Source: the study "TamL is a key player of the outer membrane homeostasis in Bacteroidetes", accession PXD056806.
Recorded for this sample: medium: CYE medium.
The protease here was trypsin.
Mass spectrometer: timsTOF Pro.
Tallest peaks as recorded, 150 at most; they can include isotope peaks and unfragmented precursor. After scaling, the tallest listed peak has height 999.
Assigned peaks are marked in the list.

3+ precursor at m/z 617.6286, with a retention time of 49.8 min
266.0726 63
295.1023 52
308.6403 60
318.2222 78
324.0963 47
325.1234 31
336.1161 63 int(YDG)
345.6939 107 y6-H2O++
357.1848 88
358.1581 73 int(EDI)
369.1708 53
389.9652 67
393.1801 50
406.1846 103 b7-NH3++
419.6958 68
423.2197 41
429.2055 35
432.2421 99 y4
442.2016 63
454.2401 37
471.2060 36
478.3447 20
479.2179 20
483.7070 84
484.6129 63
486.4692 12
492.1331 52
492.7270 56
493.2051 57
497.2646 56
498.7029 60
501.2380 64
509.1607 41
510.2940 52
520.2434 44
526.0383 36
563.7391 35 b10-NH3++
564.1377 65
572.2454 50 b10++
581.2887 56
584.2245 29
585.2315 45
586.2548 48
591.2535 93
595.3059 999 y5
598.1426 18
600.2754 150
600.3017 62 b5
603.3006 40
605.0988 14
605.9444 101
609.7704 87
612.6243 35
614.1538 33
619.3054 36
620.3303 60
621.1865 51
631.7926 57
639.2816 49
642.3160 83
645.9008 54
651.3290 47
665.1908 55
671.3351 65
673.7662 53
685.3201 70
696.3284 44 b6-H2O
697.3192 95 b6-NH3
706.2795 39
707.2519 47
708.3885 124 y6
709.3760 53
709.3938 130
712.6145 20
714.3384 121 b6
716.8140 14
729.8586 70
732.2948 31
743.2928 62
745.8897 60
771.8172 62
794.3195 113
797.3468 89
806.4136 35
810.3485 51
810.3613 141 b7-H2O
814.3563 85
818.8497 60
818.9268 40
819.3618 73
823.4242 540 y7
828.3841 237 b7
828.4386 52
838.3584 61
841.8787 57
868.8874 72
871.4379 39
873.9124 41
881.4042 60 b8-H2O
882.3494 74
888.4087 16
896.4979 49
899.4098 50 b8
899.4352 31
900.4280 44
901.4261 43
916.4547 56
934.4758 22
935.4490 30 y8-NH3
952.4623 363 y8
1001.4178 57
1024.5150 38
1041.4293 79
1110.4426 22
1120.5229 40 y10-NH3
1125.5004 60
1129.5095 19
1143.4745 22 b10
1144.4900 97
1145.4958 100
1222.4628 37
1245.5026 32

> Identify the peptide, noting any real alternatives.
DKLNENNAEDIYDGLK (high)

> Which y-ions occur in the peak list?
y4, y5, y6, y7 and y8.

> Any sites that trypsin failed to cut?
1 missed: after K2.

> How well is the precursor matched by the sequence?
Since the calculated m/z is 617.6304, the error works out to -2.9 ppm.